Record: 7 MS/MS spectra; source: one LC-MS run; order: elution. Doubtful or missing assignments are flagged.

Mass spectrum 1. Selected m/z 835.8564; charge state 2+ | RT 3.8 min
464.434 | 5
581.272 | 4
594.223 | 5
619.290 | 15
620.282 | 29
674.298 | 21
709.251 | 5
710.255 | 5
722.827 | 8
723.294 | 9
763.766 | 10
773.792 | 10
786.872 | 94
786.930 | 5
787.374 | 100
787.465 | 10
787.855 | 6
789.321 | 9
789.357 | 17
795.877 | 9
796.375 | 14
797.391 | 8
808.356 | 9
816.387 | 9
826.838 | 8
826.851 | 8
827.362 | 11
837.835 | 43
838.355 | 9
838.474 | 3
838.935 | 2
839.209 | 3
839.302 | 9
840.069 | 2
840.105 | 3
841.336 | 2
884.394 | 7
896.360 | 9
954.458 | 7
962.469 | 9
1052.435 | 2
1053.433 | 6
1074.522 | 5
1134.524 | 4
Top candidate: KPS[Phospho]GSGDQSKPNC[Carbamidomethyl]TK 60%; else KPSGS[Phospho]GDQSKPNC[Carbamidomethyl]TK 30%
Positional isomers that this scan does not fully resolve.
Protein match: DnaJ homolog subfamily B member 14 (DNAJB14, Q8TBM8); Organism: Homo sapiens
Explained peaks, assuming the first: 787.374 prec-H3PO4++ isotope, 786.872 prec-H3PO4++, 674.298 y13-H3PO4++, 619.290 y5, 827.362 prec-NH3++, 962.469 y8, 723.294 y13++, 816.387 y7-H2O, 722.827 y14-H3PO4++, 826.851 prec-H2O++, 954.458 b10-H3PO4, 594.223 b6, 709.251 b7, 1134.524 y10, 1052.435 b10

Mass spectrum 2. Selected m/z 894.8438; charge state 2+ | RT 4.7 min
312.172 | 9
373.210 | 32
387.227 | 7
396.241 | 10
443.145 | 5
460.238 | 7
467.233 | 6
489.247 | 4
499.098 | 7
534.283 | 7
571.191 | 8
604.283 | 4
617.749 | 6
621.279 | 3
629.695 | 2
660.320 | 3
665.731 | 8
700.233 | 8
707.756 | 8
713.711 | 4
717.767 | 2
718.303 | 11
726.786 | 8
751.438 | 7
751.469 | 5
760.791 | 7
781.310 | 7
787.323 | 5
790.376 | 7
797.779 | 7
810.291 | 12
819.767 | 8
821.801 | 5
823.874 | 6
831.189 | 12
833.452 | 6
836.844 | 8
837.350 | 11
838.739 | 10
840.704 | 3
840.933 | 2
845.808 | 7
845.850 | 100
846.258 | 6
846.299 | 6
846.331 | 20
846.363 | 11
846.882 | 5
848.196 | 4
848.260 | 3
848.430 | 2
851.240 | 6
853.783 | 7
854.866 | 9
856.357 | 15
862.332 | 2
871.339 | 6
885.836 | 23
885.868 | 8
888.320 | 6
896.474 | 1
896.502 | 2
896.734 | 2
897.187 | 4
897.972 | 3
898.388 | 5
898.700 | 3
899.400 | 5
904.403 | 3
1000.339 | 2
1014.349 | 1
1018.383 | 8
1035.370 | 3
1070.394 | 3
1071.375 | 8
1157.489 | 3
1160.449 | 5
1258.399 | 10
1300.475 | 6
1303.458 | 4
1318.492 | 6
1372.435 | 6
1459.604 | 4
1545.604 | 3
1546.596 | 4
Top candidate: RGHHDDS[Phospho]DEEASPEK 99%
Protein match: Centrosome-associated protein 350 (CEP350, Q5VT06); Organism: Homo sapiens
Explained peaks: 845.850 prec-H3PO4++, 373.210 y3, 885.836 prec-H2O++, 718.303 b6, 1258.399 b10, 700.233 b12-NH3++, 1071.375 y9, 460.238 y4, 1318.492 b12-H3PO4, 443.145 b7++, 821.801 b14++, 1160.449 b10-H3PO4, 787.323 b7-H3PO4, 660.320 y6, 904.403 y8, 1000.339 b8

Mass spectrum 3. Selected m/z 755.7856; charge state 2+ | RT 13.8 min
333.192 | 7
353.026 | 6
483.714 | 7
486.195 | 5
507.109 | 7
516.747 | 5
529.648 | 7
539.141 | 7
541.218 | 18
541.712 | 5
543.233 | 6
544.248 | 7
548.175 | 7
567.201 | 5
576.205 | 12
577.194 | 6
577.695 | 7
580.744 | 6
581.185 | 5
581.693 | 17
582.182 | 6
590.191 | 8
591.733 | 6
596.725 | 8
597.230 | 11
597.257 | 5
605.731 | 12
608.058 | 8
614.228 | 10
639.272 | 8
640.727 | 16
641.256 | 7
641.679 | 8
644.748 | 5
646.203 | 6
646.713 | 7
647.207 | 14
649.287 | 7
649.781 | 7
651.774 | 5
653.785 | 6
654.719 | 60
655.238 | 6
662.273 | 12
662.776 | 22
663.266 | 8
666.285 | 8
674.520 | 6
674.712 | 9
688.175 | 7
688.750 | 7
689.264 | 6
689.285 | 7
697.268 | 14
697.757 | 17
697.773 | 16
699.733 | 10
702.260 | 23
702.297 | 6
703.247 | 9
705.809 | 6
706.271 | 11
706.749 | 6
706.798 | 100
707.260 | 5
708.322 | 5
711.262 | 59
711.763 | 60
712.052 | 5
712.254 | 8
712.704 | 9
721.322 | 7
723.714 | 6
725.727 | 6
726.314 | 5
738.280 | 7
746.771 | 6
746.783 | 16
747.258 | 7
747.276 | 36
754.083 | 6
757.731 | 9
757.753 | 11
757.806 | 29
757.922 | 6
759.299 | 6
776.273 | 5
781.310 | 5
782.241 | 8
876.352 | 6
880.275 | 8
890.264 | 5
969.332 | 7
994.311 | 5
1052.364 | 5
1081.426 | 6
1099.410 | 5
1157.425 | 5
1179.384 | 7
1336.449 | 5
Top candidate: HS[Phospho]DSKEDDGQEIA 55%; else HSDS[Phospho]KEDDGQEIA 45%
Positional isomers that this scan does not fully resolve.
Protein match: CD276 antigen (CD276, Q5ZPR3); Organism: Homo sapiens
Explained peaks, assuming the first: 706.798 prec-H3PO4++, 711.763 b12++ isotope, 654.719 b11++, 711.262 b12++, 747.276 prec-NH3++, 702.260 b12-H2O++, 541.218 b10-H3PO4++, 581.693 b10-NH3++, 746.783 prec-H2O++, 662.273 b12-H3PO4++, 605.731 b11-H3PO4++, 590.191 b10++, 666.285 b6-H3PO4, 1179.384 b10, 1081.426 b10-H3PO4, 646.203 b11-NH3++, 876.352 y8, 781.310 b7-H3PO4, 994.311 b8, 581.185 b10-H2O++

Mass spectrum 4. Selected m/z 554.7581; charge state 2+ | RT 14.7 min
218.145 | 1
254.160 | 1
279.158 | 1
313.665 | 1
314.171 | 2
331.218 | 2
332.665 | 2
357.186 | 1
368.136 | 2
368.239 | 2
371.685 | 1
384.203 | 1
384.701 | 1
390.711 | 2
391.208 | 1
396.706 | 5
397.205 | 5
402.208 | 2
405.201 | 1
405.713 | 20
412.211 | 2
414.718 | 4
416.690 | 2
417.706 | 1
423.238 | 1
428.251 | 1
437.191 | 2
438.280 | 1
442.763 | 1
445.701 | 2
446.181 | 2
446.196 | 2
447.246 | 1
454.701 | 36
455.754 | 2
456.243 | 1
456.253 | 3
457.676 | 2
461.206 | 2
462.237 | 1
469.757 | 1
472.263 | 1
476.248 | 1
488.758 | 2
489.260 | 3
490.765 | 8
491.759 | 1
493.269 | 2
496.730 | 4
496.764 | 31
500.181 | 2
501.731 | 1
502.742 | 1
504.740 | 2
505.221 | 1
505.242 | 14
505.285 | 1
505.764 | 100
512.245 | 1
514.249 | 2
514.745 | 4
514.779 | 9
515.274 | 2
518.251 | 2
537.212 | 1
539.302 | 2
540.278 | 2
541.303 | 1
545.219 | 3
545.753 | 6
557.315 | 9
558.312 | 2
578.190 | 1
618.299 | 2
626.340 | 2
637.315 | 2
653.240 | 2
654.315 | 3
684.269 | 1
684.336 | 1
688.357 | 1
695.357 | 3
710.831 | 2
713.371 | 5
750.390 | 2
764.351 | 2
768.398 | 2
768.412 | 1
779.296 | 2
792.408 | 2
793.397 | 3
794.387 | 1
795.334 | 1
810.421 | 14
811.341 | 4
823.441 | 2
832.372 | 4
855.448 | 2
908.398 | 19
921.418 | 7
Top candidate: SLPSS[Phospho]PERR 90%; else SLPS[Phospho]SPERR 5%
Positional isomers that this scan does not fully resolve.
Protein match: Protein phosphatase 1 regulatory subunit 3D (PPP1R3D, O95685); Organism: Homo sapiens
Explained peaks, assuming the first: 505.764 prec-H3PO4++, 454.701 y7++, 405.713 y7-H3PO4++, 908.398 y7, 810.421 y7-H3PO4, 557.315 y4, 545.753 prec-H2O++, 713.371 y6-H3PO4, 811.341 y6, 540.278 y4-NH3, 445.701 y7-H2O++, 539.302 y4-H2O, 331.218 y2, 446.196 y7-NH3++, 626.340 y5-H3PO4, 357.186 y6-H3PO4++, 279.158 y4++, 313.665 y5-H3PO4++

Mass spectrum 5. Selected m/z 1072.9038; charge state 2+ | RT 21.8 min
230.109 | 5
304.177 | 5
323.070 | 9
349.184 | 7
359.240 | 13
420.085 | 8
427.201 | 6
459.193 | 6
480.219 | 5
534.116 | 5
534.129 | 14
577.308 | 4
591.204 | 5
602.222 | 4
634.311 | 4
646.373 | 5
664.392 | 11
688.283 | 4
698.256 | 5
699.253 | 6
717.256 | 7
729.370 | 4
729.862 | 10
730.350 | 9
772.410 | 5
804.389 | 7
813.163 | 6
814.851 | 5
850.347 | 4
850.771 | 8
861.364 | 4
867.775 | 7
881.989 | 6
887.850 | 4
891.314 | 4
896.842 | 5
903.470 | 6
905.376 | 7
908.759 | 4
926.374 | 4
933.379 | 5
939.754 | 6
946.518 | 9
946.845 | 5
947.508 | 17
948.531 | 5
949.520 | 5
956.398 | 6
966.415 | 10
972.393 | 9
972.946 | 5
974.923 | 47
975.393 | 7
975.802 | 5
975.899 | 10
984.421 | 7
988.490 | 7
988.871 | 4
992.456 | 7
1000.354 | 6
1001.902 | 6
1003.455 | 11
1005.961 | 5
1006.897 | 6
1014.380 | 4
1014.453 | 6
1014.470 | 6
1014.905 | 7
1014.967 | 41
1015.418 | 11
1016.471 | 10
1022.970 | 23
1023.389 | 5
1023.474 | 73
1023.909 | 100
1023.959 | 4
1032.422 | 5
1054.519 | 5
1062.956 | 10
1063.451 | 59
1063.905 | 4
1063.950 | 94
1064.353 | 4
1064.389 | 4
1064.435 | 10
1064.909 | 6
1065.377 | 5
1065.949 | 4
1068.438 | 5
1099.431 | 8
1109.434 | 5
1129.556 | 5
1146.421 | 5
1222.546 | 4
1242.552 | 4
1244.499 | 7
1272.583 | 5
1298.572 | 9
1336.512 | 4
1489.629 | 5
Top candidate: HS[Phospho]DNPS[Phospho]EEGEVKDDGLEK 60%
Explained peaks: 1023.909 prec-H3PO4++, 534.129 b4, 420.085 b3, 903.470 y8, 1063.905 prec-H2O++, 1064.389 prec-NH3++

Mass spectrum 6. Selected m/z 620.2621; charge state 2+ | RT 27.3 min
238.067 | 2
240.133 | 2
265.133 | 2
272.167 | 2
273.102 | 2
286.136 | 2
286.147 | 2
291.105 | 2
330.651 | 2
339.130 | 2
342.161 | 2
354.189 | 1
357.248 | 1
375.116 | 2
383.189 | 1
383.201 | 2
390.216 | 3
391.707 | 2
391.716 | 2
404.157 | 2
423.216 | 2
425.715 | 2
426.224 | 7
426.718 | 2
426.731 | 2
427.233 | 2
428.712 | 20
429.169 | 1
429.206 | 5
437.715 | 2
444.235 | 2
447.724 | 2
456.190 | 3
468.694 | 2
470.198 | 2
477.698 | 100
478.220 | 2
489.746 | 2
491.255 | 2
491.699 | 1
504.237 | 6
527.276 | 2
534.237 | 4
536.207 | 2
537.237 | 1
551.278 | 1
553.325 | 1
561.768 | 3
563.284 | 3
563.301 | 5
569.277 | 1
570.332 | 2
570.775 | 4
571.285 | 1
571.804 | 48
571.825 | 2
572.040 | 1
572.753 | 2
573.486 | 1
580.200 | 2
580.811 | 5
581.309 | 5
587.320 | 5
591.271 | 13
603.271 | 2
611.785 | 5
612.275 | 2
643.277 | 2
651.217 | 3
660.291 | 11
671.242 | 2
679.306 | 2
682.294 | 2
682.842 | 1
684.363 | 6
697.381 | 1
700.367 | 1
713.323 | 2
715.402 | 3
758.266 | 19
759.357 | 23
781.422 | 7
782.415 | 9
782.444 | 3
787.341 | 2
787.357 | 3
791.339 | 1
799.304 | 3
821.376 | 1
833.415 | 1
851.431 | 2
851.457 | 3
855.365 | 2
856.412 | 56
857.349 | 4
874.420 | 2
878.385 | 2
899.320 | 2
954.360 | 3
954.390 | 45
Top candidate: DGIPVS[Phospho]SEAER 95%
Protein match: Endoplasmic reticulum-Golgi intermediate compartment protein 3 (ERGIC3, Q9Y282); Organism: Homo sapiens
Explained peaks: 477.698 y8++, 856.412 y8-H3PO4, 954.390 y8, 759.357 y7-H3PO4, 428.712 y8-H3PO4++, 758.266 y6, 591.271 y5, 660.291 y6-H3PO4, 504.237 y4, 534.237 y9++, 468.694 y8-H2O++, 330.651 y6-H3PO4++, 580.200 int. PVS[Phospho]SE, 286.147 y2-H2O, 286.136 b3, 551.278 b6-H3PO4, 429.169 y7++, 383.189 b4

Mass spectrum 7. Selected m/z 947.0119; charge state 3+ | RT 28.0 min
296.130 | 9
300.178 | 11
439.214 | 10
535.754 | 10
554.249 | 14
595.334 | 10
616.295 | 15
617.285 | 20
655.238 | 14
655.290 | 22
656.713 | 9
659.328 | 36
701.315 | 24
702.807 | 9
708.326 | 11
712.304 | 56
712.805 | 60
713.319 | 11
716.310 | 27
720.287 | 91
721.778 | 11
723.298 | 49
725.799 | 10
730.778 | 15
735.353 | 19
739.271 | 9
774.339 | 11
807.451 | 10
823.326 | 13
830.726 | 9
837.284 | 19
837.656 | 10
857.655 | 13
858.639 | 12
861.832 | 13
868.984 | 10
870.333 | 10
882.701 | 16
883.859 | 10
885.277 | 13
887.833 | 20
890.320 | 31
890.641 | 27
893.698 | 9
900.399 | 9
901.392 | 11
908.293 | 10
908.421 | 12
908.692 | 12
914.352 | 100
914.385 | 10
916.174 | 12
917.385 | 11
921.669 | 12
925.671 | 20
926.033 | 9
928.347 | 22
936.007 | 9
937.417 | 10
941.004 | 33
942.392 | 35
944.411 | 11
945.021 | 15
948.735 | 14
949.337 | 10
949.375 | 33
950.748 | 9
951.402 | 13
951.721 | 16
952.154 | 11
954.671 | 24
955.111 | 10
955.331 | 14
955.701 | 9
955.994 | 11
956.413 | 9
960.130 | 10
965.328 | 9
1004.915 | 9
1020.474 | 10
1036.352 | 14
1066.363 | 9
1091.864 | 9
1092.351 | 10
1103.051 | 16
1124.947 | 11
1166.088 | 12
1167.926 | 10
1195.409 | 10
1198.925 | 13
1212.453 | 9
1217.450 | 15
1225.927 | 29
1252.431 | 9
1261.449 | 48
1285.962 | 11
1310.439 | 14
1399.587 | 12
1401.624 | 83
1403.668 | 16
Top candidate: GLM[Oxidation]AGGRPEGQYS[Phospho]EDEDT[Phospho]DTDEYK 85%; else GLM[Oxidation]AGGRPEGQY[Phospho]SEDEDT[Phospho]DTDEYK 15%
Positional isomers that this scan does not fully resolve.
Protein match: Chaperone Ric-8A (RIC8A, Q9NPQ8); Organism: Homo sapiens
Explained peaks, assuming the first: 914.352 prec-H3PO4+++, 1261.449 y21++, 659.328 b7, 941.004 prec-H2O+++, 1225.927 y20++, 716.310 b14-H3PO4++, 655.290 y5, 617.285 b12++, 1310.439 y10, 554.249 y4, 885.277 y13++, 1285.962 y22-H3PO4++, 595.334 b7-CH4SO, 439.214 y3, 535.754 b11++, 1195.409 y9, 1212.453 y10-H3PO4, 1252.431 y21-H2O++, 1066.363 y8

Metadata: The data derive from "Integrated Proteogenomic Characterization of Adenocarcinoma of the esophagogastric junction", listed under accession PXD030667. Taxonomy: Homo sapiens. Enzyme: trypsin. Mass spectrometer used: autoflex.